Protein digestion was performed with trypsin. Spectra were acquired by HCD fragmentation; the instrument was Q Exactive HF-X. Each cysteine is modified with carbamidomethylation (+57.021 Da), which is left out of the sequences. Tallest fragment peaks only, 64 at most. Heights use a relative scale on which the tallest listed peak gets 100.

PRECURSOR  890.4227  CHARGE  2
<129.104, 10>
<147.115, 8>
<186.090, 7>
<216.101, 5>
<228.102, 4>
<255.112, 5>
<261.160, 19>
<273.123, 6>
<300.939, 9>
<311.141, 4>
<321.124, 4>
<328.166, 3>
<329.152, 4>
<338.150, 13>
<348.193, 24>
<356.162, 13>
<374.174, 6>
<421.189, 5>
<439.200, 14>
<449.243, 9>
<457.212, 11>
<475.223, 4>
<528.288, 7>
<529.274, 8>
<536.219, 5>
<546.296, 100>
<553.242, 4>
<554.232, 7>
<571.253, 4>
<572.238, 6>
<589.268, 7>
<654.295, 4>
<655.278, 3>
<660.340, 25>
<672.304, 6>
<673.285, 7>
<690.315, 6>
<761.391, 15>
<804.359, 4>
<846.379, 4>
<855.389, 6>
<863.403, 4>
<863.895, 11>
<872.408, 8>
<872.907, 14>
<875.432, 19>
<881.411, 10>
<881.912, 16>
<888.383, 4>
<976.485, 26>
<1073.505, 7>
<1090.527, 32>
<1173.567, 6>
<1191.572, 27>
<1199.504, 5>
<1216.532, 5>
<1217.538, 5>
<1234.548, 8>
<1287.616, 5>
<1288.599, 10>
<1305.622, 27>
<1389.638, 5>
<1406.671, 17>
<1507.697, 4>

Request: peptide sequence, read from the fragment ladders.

For the precursor at m/z 890.4227 in charge state 2+, the neutral mass is 1778.831 Da.

From a start of water plus a proton (19.018), the y ions read from the C-terminal end:
y1 147.115: +128.097 = K
y2 261.160: +114.045 = N
y3 348.193: +87.033 = S
y4 449.243: +101.050 = T
y5 546.296: +97.053 = P
y6 660.340: +114.044 = N
y7 761.391: +101.051 = T
y8 875.432: +114.041 = N
y9 976.485: +101.053 = T
y10 1090.527: +114.042 = N
y11 1191.572: +101.045 = T
y12 1305.622: +114.050 = N
y13 1406.671: +101.049 = T
Delta mass, final y ion to intact peptide (MH+): 373.17 = a gap of unknown composition

In the b series, reading runs from the N-terminus and begins at a proton (1.007):
b ion 186.090: +185.083 = possibly A + N, or G + Q
b ion 273.123: +87.033 = S
b ion 374.174: +101.051 = T
b ion 475.223: +101.049 = T
b ion 589.268: +114.045 = N
b ion 690.315: +101.047 = T
b ion 804.359: +114.044 = N
b ion 1234.548: +430.189 = a gap of unknown composition

That gives [185.083 Da]STTNTNTNTNPTSNK; these steps do not settle the rest.

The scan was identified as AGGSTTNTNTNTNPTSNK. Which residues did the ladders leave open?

AGG weighs 185.080, for the gap of 185.083.
Total: 1778.803 Da calculated, 1778.831 Da from the precursor.

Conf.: 0.99
Peaks accounted for:
y1-H2O 129.104
y1 147.115
b3 186.090
TN internal 216.101
b4-H2O 255.112
y2 261.160
b4 273.123
y3 348.193
b5-H2O 356.162
b5 374.174
y4 449.243
b6-H2O 457.212
b6 475.223
y5-H2O 528.288
y5-NH3 529.274
y5 546.296
b7-H2O 571.253
b7-NH3 572.238
b7 589.268
y6 660.340
b8-H2O 672.304
b8-NH3 673.285
b8 690.315
y7 761.391
b9 804.359
y8 875.432
parent-H2O²⁺ 881.411
parent-NH3²⁺ 881.912
b10-NH3 888.383
y9 976.485
y10-NH3 1073.505
y10 1090.527
y11-H2O 1173.567
y11 1191.572
b13-H2O 1216.532
b13-H2O M+1 1217.538
b13 1234.548
y12-H2O 1287.616
y12-NH3 1288.599
y12 1305.622
y13-NH3 1389.638
y13 1406.671